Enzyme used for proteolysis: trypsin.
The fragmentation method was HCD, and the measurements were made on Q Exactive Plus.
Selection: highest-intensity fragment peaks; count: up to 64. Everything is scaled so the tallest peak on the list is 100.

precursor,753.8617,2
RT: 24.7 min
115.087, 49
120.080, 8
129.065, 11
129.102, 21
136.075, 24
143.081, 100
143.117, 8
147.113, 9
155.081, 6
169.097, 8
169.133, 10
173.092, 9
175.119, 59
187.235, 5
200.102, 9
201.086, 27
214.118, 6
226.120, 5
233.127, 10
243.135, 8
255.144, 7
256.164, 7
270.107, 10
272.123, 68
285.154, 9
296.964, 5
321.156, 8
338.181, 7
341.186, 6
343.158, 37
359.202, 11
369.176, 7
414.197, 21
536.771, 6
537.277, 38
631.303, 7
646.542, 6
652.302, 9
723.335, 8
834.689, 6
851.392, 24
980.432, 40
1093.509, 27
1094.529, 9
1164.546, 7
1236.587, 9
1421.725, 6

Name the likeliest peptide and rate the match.
1) AAEAALEQADAQYR 99%

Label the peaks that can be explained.
143.081	b2
272.123	b3
175.119	y1
115.087	a2
980.432	y8
537.277	y4
343.158	b4
201.086	internal AE
1093.509	y9
136.075	immonium Y
851.392	y7
414.197	b5
173.092	internal AE-CO
652.302	y5
200.102	internal QA
243.135	internal LE
723.335	y6
321.156	y2-NH3
338.181	y2
256.164	internal AAL
1164.546	y10